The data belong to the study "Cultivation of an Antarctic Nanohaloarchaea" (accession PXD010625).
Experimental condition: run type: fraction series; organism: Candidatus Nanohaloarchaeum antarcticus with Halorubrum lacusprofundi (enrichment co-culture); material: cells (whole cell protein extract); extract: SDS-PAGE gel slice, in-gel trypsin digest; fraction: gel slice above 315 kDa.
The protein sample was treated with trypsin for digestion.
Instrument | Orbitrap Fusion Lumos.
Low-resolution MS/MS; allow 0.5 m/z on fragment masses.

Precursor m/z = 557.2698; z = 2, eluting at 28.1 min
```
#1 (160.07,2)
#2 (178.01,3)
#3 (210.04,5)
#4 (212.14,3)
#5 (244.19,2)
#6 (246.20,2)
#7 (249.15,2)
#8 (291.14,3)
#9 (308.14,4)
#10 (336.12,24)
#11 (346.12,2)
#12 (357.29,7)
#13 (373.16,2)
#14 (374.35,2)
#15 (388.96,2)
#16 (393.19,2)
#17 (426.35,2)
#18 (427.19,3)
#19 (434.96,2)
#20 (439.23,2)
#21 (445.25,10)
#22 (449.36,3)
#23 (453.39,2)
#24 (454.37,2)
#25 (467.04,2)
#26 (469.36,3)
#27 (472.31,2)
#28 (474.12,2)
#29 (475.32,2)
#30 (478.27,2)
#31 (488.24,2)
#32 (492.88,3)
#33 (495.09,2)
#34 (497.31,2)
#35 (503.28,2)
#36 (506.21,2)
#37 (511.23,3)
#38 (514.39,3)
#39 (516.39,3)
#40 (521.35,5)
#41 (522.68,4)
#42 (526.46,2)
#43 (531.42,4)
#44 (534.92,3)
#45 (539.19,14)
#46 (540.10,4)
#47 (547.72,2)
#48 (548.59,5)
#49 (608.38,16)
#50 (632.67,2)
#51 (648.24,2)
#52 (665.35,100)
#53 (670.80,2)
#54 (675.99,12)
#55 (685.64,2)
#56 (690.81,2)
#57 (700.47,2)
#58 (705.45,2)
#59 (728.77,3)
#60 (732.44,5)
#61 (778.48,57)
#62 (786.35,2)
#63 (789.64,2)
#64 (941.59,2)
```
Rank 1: DGYLGYAQAR (prob. 99%)
Precursor error: -0.0 ppm | Matched intensity: 61% | Bond coverage: 7 of 9 | Precursor neutral mass: 1112.525 Da | Order taken from the database: D1-G2, A9-R10
Ions assigned:
y2	246.20
a3	308.14
b3	336.12
y3-NH3	357.29
y3	374.35
y4	445.25
b4	449.36
a5	478.27
b5-H2O	488.24
b5	506.21
y5	608.38
y6	665.35
y7	778.48
y8	941.59